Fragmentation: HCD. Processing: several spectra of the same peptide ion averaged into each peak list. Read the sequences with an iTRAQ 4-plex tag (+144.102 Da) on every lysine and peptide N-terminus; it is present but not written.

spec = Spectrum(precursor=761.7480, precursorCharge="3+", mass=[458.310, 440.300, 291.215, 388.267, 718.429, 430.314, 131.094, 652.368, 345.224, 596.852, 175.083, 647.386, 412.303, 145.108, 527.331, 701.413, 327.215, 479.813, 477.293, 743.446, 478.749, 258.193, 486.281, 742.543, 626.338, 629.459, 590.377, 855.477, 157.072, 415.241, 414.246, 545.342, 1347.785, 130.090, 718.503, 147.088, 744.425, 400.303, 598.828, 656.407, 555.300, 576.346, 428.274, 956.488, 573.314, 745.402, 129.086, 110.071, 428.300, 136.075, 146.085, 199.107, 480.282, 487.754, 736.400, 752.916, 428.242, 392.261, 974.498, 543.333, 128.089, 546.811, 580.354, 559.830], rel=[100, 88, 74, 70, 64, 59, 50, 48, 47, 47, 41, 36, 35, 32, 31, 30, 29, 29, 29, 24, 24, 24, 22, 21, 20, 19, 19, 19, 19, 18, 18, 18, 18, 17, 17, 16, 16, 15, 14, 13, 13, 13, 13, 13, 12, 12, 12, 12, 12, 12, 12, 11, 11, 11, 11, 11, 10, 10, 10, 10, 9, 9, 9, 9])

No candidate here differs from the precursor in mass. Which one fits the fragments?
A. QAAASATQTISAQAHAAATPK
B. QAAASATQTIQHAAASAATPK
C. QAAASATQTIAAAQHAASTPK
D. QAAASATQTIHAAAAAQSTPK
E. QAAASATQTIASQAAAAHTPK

C.

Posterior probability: 0.99
Fragment assignments:
y1	291.215
y2	388.267
y4	576.346
y5	647.386
y6	718.429
y7	855.477
y7²⁺	428.242
y11²⁺	598.828
b3	415.241
b4	486.281
b5	573.314
b7	745.402
b9	974.498
b5-H2O	555.300
b6-H2O	626.338
b9-H2O	956.488
imm H	110.071
cleaved tag	145.108